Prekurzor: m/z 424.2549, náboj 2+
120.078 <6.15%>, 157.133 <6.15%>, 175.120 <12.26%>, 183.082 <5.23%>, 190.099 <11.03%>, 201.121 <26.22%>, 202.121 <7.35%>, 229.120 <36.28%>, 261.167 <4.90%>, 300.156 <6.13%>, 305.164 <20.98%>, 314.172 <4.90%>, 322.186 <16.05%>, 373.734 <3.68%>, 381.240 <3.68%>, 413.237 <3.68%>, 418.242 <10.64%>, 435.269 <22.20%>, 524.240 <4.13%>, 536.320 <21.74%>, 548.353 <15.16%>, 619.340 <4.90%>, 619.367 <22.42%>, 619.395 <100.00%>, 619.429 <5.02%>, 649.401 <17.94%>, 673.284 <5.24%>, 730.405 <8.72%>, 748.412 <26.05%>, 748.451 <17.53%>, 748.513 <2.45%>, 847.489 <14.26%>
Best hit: VEALIFR
Match probability: 0.99
PTMs: none; Explained intensity: 58%; Bonds covered: 5 of 6; Organism: Mus musculus; Residues whose order the peaks leave open: V1-E2
Fragment assignments:
| m/z | ion |
|---|---|
| 175.120 | y1 |
| 201.121 | a2 |
| 229.120 | b2 |
| 300.156 | b3 |
| 305.164 | y2-NH3 |
| 314.172 | internal EAL |
| 322.186 | y2 |
| 413.237 | b4 |
| 418.242 | y3-NH3 |
| 435.269 | y3 |
| 548.353 | y4 |
| 619.395 | y5 |

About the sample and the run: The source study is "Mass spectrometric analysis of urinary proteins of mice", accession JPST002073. Sample from Mus musculus. The study identifies urinary proteins that rise when proximal tubular endocytic uptake via megalin is lost. Urine from conditional megalin knockout mice was compared with control mice, and urine from cilastatin-treated C57BL/6J mice with vehicle-treated mice, with four mice per group and two injections per sample. The sample: material: urine. Proteins were subjected to digestion with trypsin. The spectra were recorded on TripleTOF 5600.